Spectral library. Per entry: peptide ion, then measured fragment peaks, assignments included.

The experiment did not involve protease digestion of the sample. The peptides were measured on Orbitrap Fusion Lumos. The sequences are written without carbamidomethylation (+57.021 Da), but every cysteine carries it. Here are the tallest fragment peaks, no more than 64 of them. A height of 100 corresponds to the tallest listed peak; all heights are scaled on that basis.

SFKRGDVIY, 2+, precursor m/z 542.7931
mz: 120.081 rel_int: 1 ann: imm(F)
mz: 129.102 rel_int: 4
mz: 136.075 rel_int: 5 ann: imm(Y)
mz: 165.054 rel_int: 5
mz: 182.081 rel_int: 11 ann: y1
mz: 185.164 rel_int: 1
mz: 207.112 rel_int: 9 ann: a2
mz: 235.107 rel_int: 2 ann: b2
mz: 295.164 rel_int: 5 ann: y2
mz: 556.318 rel_int: 5
mz: 645.341 rel_int: 1
mz: 669.402 rel_int: 6
mz: 673.341 rel_int: 4 ann: b6-H2O
mz: 691.350 rel_int: 32 ann: b6
mz: 703.390 rel_int: 2
mz: 722.382 rel_int: 1 ann: y6
mz: 759.411 rel_int: 6
mz: 762.424 rel_int: 24 ann: a7
mz: 772.406 rel_int: 2 ann: b7-H2O
mz: 773.396 rel_int: 1 ann: b7-NH3
mz: 790.418 rel_int: 62 ann: b7
mz: 804.433 rel_int: 13
mz: 816.470 rel_int: 2
mz: 850.476 rel_int: 6 ann: y7
mz: 857.497 rel_int: 3
mz: 858.480 rel_int: 1
mz: 875.507 rel_int: 100 ann: a8
mz: 885.488 rel_int: 2 ann: b8-H2O
mz: 903.502 rel_int: 40 ann: b8
mz: 1038.567 rel_int: 2
mz: 1084.575 rel_int: 30 ann: prec
Match probability: 99%

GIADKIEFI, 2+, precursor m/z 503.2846
mz: 120.081 rel_int: 36 ann: imm(F)
mz: 129.102 rel_int: 27
mz: 132.102 rel_int: 15 ann: y1
mz: 136.075 rel_int: 3
mz: 141.102 rel_int: 6
mz: 143.118 rel_int: 81 ann: a2
mz: 159.076 rel_int: 2
mz: 169.097 rel_int: 8
mz: 171.112 rel_int: 17 ann: b2
mz: 173.128 rel_int: 2
mz: 182.080 rel_int: 3
mz: 197.128 rel_int: 2
mz: 217.133 rel_int: 8
mz: 226.118 rel_int: 4
mz: 226.154 rel_int: 2
mz: 233.164 rel_int: 4
mz: 242.149 rel_int: 3 ann: b3
mz: 243.133 rel_int: 2
mz: 245.128 rel_int: 7
mz: 279.170 rel_int: 11 ann: y2
mz: 297.154 rel_int: 4
mz: 311.207 rel_int: 2
mz: 315.165 rel_int: 8 ann: internal-ADK
mz: 339.202 rel_int: 4
mz: 357.213 rel_int: 2 ann: internal-DKI
mz: 393.118 rel_int: 2
mz: 400.256 rel_int: 2
mz: 403.137 rel_int: 2
mz: 410.239 rel_int: 5
mz: 421.111 rel_int: 4
mz: 421.145 rel_int: 2
mz: 421.255 rel_int: 3
mz: 428.249 rel_int: 18 ann: internal-IADK
mz: 458.274 rel_int: 2
mz: 485.271 rel_int: 2 ann: b5
mz: 486.255 rel_int: 3 ann: internal-DKIE
mz: 487.249 rel_int: 3
mz: 518.296 rel_int: 3 ann: internal-KIEF
mz: 520.322 rel_int: 9
mz: 529.297 rel_int: 2
mz: 557.291 rel_int: 21
mz: 580.345 rel_int: 4 ann: b6-H2O
mz: 598.351 rel_int: 5 ann: b6
mz: 612.313 rel_int: 2
mz: 612.408 rel_int: 2
mz: 628.885 rel_int: 2
mz: 633.321 rel_int: 3
mz: 633.407 rel_int: 4
mz: 649.391 rel_int: 6 ann: y5
mz: 659.341 rel_int: 2
mz: 674.437 rel_int: 2
mz: 676.367 rel_int: 4
mz: 690.428 rel_int: 48
mz: 704.359 rel_int: 23
mz: 711.377 rel_int: 3
mz: 727.397 rel_int: 20 ann: b7
mz: 761.393 rel_int: 2
mz: 761.464 rel_int: 80
mz: 764.415 rel_int: 11 ann: y6
mz: 817.443 rel_int: 4 ann: y7-H2O
mz: 835.453 rel_int: 51 ann: y7
mz: 858.516 rel_int: 100
mz: 874.463 rel_int: 14 ann: b8
mz: 1005.582 rel_int: 10
Match probability: 99%

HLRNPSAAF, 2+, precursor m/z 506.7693
mz: 104.070 rel_int: 3
mz: 110.071 rel_int: 18 ann: imm(H)
mz: 120.081 rel_int: 12 ann: imm(F)
mz: 122.081 rel_int: 4
mz: 129.102 rel_int: 18
mz: 136.075 rel_int: 6
mz: 166.086 rel_int: 22 ann: y1
mz: 173.128 rel_int: 3
mz: 181.060 rel_int: 4
mz: 182.081 rel_int: 3
mz: 201.123 rel_int: 17
mz: 209.123 rel_int: 9
mz: 216.097 rel_int: 7
mz: 223.155 rel_int: 8 ann: a2
mz: 226.155 rel_int: 8
mz: 229.117 rel_int: 3
mz: 235.118 rel_int: 2
mz: 237.123 rel_int: 11 ann: y2
mz: 251.149 rel_int: 7 ann: b2
mz: 289.160 rel_int: 2
mz: 295.678 rel_int: 3
mz: 339.238 rel_int: 6
mz: 355.207 rel_int: 3
mz: 438.306 rel_int: 3
mz: 449.277 rel_int: 4
mz: 521.292 rel_int: 7 ann: b4
mz: 552.205 rel_int: 4
mz: 604.883 rel_int: 4
mz: 618.343 rel_int: 3 ann: b5
mz: 651.321 rel_int: 3
mz: 660.353 rel_int: 4
mz: 674.288 rel_int: 6
mz: 677.382 rel_int: 10 ann: a6
mz: 687.365 rel_int: 19 ann: b6-H2O
mz: 705.375 rel_int: 47 ann: b6
mz: 710.392 rel_int: 3
mz: 730.408 rel_int: 3
mz: 738.286 rel_int: 16
mz: 748.419 rel_int: 30 ann: a7
mz: 758.402 rel_int: 22 ann: b7-H2O
mz: 762.388 rel_int: 17 ann: y7
mz: 765.387 rel_int: 4
mz: 776.414 rel_int: 100 ann: b7
mz: 783.395 rel_int: 7
mz: 802.378 rel_int: 4
mz: 819.456 rel_int: 20 ann: a8
mz: 847.450 rel_int: 82 ann: b8
mz: 865.461 rel_int: 5
mz: 866.380 rel_int: 13
mz: 875.472 rel_int: 24 ann: y8
mz: 901.452 rel_int: 4
mz: 965.447 rel_int: 10
mz: 979.457 rel_int: 3
mz: 994.522 rel_int: 7
mz: 1012.528 rel_int: 69 ann: prec
mz: 1014.533 rel_int: 6
mz: 1075.565 rel_int: 6
mz: 1078.530 rel_int: 5
mz: 1142.634 rel_int: 2
mz: 1206.623 rel_int: 6
mz: 1239.683 rel_int: 13
mz: 1267.613 rel_int: 7
mz: 1285.673 rel_int: 5
mz: 1303.678 rel_int: 38
Match probability: 99%

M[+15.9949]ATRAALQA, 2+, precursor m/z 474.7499
mz: 101.071 rel_int: 15 ann: imm(Q)
mz: 110.071 rel_int: 8
mz: 120.081 rel_int: 7
mz: 129.102 rel_int: 43
mz: 136.075 rel_int: 5
mz: 143.117 rel_int: 7
mz: 165.054 rel_int: 4
mz: 169.097 rel_int: 5
mz: 182.081 rel_int: 8
mz: 185.164 rel_int: 9
mz: 191.084 rel_int: 9 ann: a2
mz: 199.180 rel_int: 6
mz: 200.102 rel_int: 18 ann: y2-H2O
mz: 201.086 rel_int: 23 ann: y2-NH3
mz: 218.113 rel_int: 8 ann: y2
mz: 219.080 rel_int: 5 ann: b2
mz: 242.149 rel_int: 5
mz: 295.656 rel_int: 7
mz: 320.199 rel_int: 4
mz: 342.709 rel_int: 5
mz: 349.183 rel_int: 8
mz: 350.170 rel_int: 5
mz: 362.144 rel_int: 11
mz: 374.709 rel_int: 4
mz: 408.189 rel_int: 4
mz: 445.244 rel_int: 4
mz: 445.578 rel_int: 4
mz: 457.230 rel_int: 4
mz: 464.252 rel_int: 10
mz: 464.586 rel_int: 9
mz: 464.920 rel_int: 4
mz: 526.270 rel_int: 6
mz: 547.263 rel_int: 18 ann: b5
mz: 554.302 rel_int: 17 ann: b6-CH4SO
mz: 582.298 rel_int: 10
mz: 590.306 rel_int: 6 ann: a6
mz: 600.309 rel_int: 20
mz: 602.300 rel_int: 4
mz: 618.301 rel_int: 88 ann: b6
mz: 639.397 rel_int: 11
mz: 641.372 rel_int: 5
mz: 667.386 rel_int: 29 ann: b7-CH4SO
mz: 703.391 rel_int: 27 ann: a7
mz: 713.388 rel_int: 7
mz: 722.393 rel_int: 4
mz: 730.421 rel_int: 8 ann: y7
mz: 731.383 rel_int: 100 ann: b7
mz: 740.403 rel_int: 8
mz: 748.412 rel_int: 4
mz: 767.449 rel_int: 6
mz: 768.397 rel_int: 13
mz: 772.402 rel_int: 6
mz: 790.412 rel_int: 18
mz: 794.412 rel_int: 6
mz: 795.439 rel_int: 22
mz: 811.438 rel_int: 7
mz: 859.442 rel_int: 6 ann: b8
mz: 867.464 rel_int: 23
mz: 884.488 rel_int: 12
mz: 1128.545 rel_int: 5
mz: 1526.786 rel_int: 7
mz: 1657.815 rel_int: 10
mz: 1673.827 rel_int: 13
mz: 1804.867 rel_int: 13
Match probability: 99%

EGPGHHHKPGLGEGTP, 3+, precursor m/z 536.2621
mz: 110.072 rel_int: 7 ann: imm(H)
mz: 116.070 rel_int: 76 ann: y1
mz: 120.080 rel_int: 5
mz: 129.102 rel_int: 31
mz: 178.151 rel_int: 4
mz: 226.154 rel_int: 6 ann: internal-KP
mz: 268.165 rel_int: 3 ann: internal-PGL
mz: 269.111 rel_int: 3
mz: 281.049 rel_int: 3
mz: 299.061 rel_int: 12
mz: 355.178 rel_int: 5
mz: 370.212 rel_int: 3
mz: 402.211 rel_int: 5
mz: 415.035 rel_int: 5
mz: 431.704 rel_int: 8 ann: b8-H2O(2+)
mz: 432.196 rel_int: 4 ann: b8-NH3(2+)
mz: 454.229 rel_int: 7 ann: internal-PGLGE
mz: 460.193 rel_int: 4 ann: b5-H2O
mz: 482.571 rel_int: 4
mz: 496.324 rel_int: 4
mz: 503.107 rel_int: 5
mz: 504.266 rel_int: 7
mz: 511.249 rel_int: 3 ann: internal-PGLGEG
mz: 516.666 rel_int: 3
mz: 527.751 rel_int: 3
mz: 530.259 rel_int: 4 ann: prec-H2O(3+)
mz: 589.040 rel_int: 5
mz: 597.249 rel_int: 11 ann: b6-H2O
mz: 612.298 rel_int: 5 ann: y7-H2O
mz: 615.262 rel_int: 6 ann: b6
mz: 639.332 rel_int: 3
mz: 653.324 rel_int: 11 ann: y13-H2O(2+)
mz: 673.330 rel_int: 6
mz: 681.833 rel_int: 7
mz: 709.349 rel_int: 8 ann: y8-H2O
mz: 734.307 rel_int: 8 ann: b7-H2O
mz: 740.393 rel_int: 4
mz: 751.335 rel_int: 5
mz: 752.324 rel_int: 9 ann: b7
mz: 862.403 rel_int: 6 ann: b8-H2O
mz: 880.416 rel_int: 5 ann: b8
mz: 890.451 rel_int: 6
mz: 944.499 rel_int: 3
mz: 1129.560 rel_int: 8 ann: y11
mz: 1186.584 rel_int: 14 ann: b12-H2O
mz: 1204.581 rel_int: 11 ann: b12
mz: 1243.615 rel_int: 5
mz: 1261.619 rel_int: 7
mz: 1287.627 rel_int: 13
mz: 1315.624 rel_int: 20 ann: b13-H2O
mz: 1333.639 rel_int: 8 ann: b13
mz: 1354.628 rel_int: 7
mz: 1372.646 rel_int: 45 ann: b14-H2O
mz: 1390.652 rel_int: 28 ann: b14
mz: 1427.685 rel_int: 16
mz: 1429.683 rel_int: 13
mz: 1445.701 rel_int: 37
mz: 1446.687 rel_int: 7
mz: 1455.680 rel_int: 43
mz: 1463.707 rel_int: 18 ann: a15
mz: 1473.692 rel_int: 100 ann: b15-H2O
mz: 1491.705 rel_int: 66 ann: b15
mz: 1570.744 rel_int: 31
mz: 1607.848 rel_int: 8
Match probability: 99%

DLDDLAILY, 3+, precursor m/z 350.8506
mz: 105.078 rel_int: 3
mz: 110.071 rel_int: 33
mz: 119.049 rel_int: 6
mz: 120.080 rel_int: 8
mz: 122.081 rel_int: 9
mz: 129.102 rel_int: 2
mz: 132.102 rel_int: 16
mz: 136.075 rel_int: 100 ann: imm(Y)
mz: 148.096 rel_int: 2
mz: 157.133 rel_int: 28 ann: internal-LA-CO
mz: 167.106 rel_int: 1
mz: 173.128 rel_int: 2
mz: 174.112 rel_int: 7
mz: 180.961 rel_int: 1
mz: 184.109 rel_int: 2
mz: 185.128 rel_int: 3 ann: internal-LA
mz: 196.955 rel_int: 1
mz: 207.133 rel_int: 5
mz: 215.105 rel_int: 2
mz: 223.155 rel_int: 3
mz: 225.195 rel_int: 2
mz: 230.101 rel_int: 2
mz: 233.164 rel_int: 1
mz: 249.158 rel_int: 3
mz: 251.149 rel_int: 2
mz: 286.631 rel_int: 3
mz: 288.999 rel_int: 4
mz: 290.994 rel_int: 9
mz: 294.119 rel_int: 2
mz: 295.164 rel_int: 8 ann: y2
mz: 304.102 rel_int: 1
mz: 322.113 rel_int: 11
mz: 339.140 rel_int: 5
mz: 372.138 rel_int: 4
mz: 410.706 rel_int: 2
mz: 413.166 rel_int: 3
mz: 429.759 rel_int: 1
mz: 431.143 rel_int: 2
mz: 431.177 rel_int: 32 ann: a4
mz: 435.197 rel_int: 2
mz: 441.162 rel_int: 3 ann: b4-H2O
mz: 452.223 rel_int: 3
mz: 459.172 rel_int: 63 ann: b4
mz: 485.222 rel_int: 1
mz: 503.259 rel_int: 2
mz: 506.235 rel_int: 4
mz: 526.251 rel_int: 4
mz: 530.209 rel_int: 2
mz: 544.261 rel_int: 35 ann: a5
mz: 554.245 rel_int: 7 ann: b5-H2O
mz: 572.255 rel_int: 44 ann: b5
mz: 597.289 rel_int: 2
mz: 615.298 rel_int: 63 ann: a6
mz: 625.282 rel_int: 3 ann: b6-H2O
mz: 643.293 rel_int: 32 ann: b6
mz: 657.348 rel_int: 17
mz: 667.330 rel_int: 1
mz: 685.341 rel_int: 7
mz: 690.295 rel_int: 2
mz: 707.325 rel_int: 9
mz: 717.308 rel_int: 1
mz: 728.380 rel_int: 8 ann: a7
mz: 735.316 rel_int: 3
mz: 756.377 rel_int: 2 ann: b7
Match probability: 98%